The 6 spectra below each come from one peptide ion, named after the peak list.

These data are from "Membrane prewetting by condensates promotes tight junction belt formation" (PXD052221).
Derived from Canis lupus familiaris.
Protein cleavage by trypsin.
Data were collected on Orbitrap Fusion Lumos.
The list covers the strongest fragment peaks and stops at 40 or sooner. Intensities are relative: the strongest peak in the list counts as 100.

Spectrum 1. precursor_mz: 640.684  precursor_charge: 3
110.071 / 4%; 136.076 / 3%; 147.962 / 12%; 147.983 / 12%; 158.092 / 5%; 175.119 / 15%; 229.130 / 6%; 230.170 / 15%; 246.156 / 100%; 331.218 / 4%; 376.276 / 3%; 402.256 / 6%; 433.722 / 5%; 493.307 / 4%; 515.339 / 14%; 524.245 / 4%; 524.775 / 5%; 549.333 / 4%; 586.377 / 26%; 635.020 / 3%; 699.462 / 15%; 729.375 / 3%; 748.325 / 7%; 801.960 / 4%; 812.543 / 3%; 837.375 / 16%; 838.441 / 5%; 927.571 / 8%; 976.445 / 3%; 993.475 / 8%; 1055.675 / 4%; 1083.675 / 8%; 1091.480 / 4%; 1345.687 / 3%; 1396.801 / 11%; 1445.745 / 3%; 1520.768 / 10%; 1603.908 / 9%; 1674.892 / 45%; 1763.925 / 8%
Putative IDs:
  [+229.1629]-TALALLDRPSEYDAR, 99%
Fragment matches: 136.076 immonium Y | 158.092 y(1)-17 | 175.119 y(1) | 229.130 y(2)-17 | 230.170 intact tag | 246.156 y(2) | 331.218 b(1) | 402.256 b(2) | 515.339 b(3) | 524.245 y(4) | 586.377 b(4) | 699.462 b(5) | 812.543 b(6) | 837.375 y(7) | 927.571 b(7) | 976.445 y(8)-17 | 993.475 y(8) | 1055.675 a(8) | 1083.675 b(8) | 1091.480 y(9)-17 | 1396.801 b(11) | 1674.892 b(13)

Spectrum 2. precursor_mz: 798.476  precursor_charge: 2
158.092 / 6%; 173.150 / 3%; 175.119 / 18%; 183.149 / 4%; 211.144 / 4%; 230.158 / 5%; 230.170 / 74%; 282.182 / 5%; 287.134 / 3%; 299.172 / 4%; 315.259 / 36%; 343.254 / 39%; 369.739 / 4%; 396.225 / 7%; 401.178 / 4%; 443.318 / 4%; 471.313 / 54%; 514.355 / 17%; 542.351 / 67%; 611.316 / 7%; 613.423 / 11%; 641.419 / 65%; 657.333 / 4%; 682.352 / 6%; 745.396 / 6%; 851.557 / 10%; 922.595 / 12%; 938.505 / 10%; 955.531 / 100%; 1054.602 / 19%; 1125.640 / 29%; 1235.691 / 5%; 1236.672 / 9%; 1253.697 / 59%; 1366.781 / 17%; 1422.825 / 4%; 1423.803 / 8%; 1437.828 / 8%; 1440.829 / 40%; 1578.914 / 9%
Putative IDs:
  [+229.1629]-IQAVPLANSQAVR, 99%
Fragment matches: 158.092 y(1)-17 | 175.119 y(1) | 183.149 internal PL-28 | 211.144 internal PL | 230.170 intact tag | 282.182 internal PLA | 287.134 internal SQA | 299.172 internal QAV | 315.259 a(1) | 343.254 b(1) | 396.225 internal QAVP | 401.178 internal ANSQ | 443.318 a(2) | 471.313 b(2) | 514.355 a(3) | 542.351 b(3) | 611.316 internal PLANSQ | 613.423 a(4) | 641.419 b(4) | 657.333 y(6)-17 | 745.396 y(7) | 851.557 b(6) | 922.595 b(7) | 938.505 y(9)-17 | 955.531 y(9) | 1054.602 y(10) | 1125.640 y(11) | 1235.691 y(12)-18 | 1236.672 y(12)-17 | 1253.697 y(12)

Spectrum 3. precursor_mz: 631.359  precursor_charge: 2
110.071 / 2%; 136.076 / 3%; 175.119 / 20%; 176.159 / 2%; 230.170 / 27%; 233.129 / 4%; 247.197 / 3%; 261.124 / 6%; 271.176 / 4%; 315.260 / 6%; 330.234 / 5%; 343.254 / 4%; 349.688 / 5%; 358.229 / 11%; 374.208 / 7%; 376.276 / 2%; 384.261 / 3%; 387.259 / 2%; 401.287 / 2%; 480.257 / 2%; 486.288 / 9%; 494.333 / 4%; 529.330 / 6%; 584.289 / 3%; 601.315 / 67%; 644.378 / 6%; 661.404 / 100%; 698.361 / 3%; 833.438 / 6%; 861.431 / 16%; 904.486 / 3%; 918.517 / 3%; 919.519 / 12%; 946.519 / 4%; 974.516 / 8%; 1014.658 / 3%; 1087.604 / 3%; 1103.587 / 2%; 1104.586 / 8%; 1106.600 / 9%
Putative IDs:
  [+229.1629]-QQDPYLLR, 99%
Fragment matches: 136.076 immonium Y | 175.119 y(1) | 230.170 intact tag | 233.129 internal PY-28 | 261.124 internal PY | 271.176 y(2)-17 | 330.234 a(1) | 358.229 b(1) | 374.208 internal PYL | 384.261 y(3)-17 | 401.287 y(3) | 486.288 b(2) | 584.289 b(3)-17 | 601.315 b(3) | 644.378 y(5)-17 | 661.404 y(5) | 698.361 b(4) | 833.438 a(5) | 861.431 b(5) | 904.486 y(7) | 946.519 a(6) | 974.516 b(6) | 1087.604 b(7)

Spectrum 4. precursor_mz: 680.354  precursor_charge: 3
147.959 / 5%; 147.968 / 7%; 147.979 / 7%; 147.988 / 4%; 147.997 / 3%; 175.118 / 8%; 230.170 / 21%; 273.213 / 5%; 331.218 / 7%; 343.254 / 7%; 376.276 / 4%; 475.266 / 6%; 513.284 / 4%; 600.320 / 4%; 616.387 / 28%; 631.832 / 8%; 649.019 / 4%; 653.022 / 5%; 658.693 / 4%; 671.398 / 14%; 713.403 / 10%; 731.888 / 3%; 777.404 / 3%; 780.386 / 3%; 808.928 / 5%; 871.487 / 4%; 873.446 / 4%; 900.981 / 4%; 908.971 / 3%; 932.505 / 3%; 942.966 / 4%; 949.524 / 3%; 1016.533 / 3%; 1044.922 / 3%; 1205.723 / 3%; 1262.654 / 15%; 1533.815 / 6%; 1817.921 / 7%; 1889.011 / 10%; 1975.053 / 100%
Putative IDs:
  [+229.1629]-EM[+15.9949]ASLPSESNESK[+229.1629]R, 90%
Fragment matches: 175.118 y(1) | 230.170 intact tag | 331.218 a(1) | 475.266 y(6)(2+) | 513.284 b(3)-64 | 600.320 b(4)-64 | 631.832 y(9)(2+) | 713.403 b(5)-64 | 731.888 y(11)(2+) | 777.404 b(5) | 932.505 y(6)-17 | 949.524 y(6) | 1262.654 y(9) | 1533.815 y(12)

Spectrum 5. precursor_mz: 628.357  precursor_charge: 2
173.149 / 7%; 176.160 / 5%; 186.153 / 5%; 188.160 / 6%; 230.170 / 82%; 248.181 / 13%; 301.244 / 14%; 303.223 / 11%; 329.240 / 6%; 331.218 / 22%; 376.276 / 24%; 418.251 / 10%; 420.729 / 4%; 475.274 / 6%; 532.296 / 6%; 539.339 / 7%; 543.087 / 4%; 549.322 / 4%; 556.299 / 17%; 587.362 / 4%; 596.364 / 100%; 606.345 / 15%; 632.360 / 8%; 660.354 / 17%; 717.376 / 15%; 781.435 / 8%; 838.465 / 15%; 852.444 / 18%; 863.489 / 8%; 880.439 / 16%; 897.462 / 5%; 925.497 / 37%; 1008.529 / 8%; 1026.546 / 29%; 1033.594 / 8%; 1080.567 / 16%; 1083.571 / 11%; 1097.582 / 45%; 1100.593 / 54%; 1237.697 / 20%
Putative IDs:
  [+229.1629]-TSGGQGYK[+229.1629], 99%
Fragment matches: 230.170 intact tag | 303.223 a(1) | 331.218 b(1) | 376.276 y(1) | 418.251 b(2) | 475.274 b(3) | 532.296 b(4) | 539.339 y(2) | 596.364 y(3) | 632.360 a(5) | 660.354 b(5) | 717.376 b(6) | 781.435 y(5) | 838.465 y(6) | 852.444 a(7) | 880.439 b(7) | 925.497 y(7)

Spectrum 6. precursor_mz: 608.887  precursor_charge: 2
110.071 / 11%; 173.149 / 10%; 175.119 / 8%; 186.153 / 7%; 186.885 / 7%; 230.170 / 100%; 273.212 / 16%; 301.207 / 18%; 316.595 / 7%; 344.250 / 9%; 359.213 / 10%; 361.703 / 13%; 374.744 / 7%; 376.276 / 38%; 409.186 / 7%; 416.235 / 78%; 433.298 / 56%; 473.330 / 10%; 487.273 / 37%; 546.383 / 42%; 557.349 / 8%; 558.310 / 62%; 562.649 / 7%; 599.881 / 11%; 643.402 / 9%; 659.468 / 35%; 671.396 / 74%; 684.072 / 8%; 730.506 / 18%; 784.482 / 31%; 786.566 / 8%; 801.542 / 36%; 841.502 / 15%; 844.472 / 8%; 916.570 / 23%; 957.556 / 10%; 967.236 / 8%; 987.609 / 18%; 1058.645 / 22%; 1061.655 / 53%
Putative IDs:
  [+229.1629]-ADAALIGK[+229.1629], 99%
Fragment matches: 230.170 intact tag | 273.212 a(1) | 301.207 b(1) | 376.276 y(1) | 416.235 b(2) | 433.298 y(2) | 487.273 b(3) | 546.383 y(3) | 558.310 b(4) | 599.881 precursor-18(2+) | 643.402 a(5) | 659.468 y(4) | 671.396 b(5) | 730.506 y(5) | 784.482 b(6) | 801.542 y(6) | 841.502 b(7) | 916.570 y(7)